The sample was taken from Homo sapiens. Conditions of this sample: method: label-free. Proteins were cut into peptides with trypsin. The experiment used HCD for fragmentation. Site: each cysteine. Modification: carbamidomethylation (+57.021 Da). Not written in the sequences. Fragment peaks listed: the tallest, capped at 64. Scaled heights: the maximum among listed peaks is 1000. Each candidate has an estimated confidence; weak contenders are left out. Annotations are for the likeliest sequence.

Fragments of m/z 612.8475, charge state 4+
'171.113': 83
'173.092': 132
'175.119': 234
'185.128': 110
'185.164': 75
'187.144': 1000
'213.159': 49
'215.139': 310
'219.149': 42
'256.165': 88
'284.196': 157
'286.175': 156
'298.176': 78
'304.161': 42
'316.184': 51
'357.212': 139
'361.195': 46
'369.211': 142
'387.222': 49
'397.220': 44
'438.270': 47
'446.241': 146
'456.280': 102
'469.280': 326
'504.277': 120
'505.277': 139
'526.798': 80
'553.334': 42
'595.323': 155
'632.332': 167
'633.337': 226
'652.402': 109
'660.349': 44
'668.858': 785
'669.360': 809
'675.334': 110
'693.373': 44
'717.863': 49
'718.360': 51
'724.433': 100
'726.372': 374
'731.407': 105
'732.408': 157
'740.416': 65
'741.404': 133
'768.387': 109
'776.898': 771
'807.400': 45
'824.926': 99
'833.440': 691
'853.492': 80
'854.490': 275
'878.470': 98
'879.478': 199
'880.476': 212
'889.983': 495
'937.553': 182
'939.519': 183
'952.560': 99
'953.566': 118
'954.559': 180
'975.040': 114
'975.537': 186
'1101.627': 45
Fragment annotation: 175.119 (y1 +R), 304.161 (y2 +E), 724.433 (y6), 937.553 (y8 +GR), 469.280 (y8(2+)), 526.798 (y9(2+) +D), 595.323 (y10(2+) +H), 397.220 (y10(3+)), 668.858 (y11(2+) +F), 446.241 (y11(3+)), 726.372 (y12(2+) +N[Deamidated]), 776.898 (y13(2+) +T), 833.440 (y14(2+) +L), 889.983 (y15(2+) +I), 939.519 (y16(2+) +V), 975.040 (y17(2+) +A), 215.139 (b2 +TL), 316.184 (b3 +T), 387.222 (b4 +A), 660.349 (y11-NH3(2+)), 717.863 (y12-NH3(2+)), 768.387 (y13-NH3(2+)), 824.926 (y14-NH3(2+)), 298.176 (b3-H2O), 369.211 (b4-H2O), 553.334 (b6-H2O), 652.402 (b7-H2O), 187.144 (a2), 171.113 (internal AV), 173.092 (internal TA), 185.128 (internal AI), 185.164 (internal VI-CO), 213.159 (internal VI), 256.165 (internal AIA), 284.196 (internal IAV), 286.175 (internal LTA), 357.212 (internal TAIA), 669.360 (y11(2+) iso1), 718.360 (y12-NH3(2+) iso1), 975.537 (y17(2+) iso1)
Suggested sequence: TLTAIAVILTN[Deamidated]FHDGRPLPIER
Match confidence: 99%
Runners-up: none
Formula: C111H182N30O32; Intensity explained: 76%; Protein match: Helicase-like transcription factor (HLTF, Q14527); Location: 301-322; Taxon: Homo sapiens; Measured neutral mass: 2447.361 Da; Order not fixed by the main ion series: T1-L2, G15-R16, P17-I20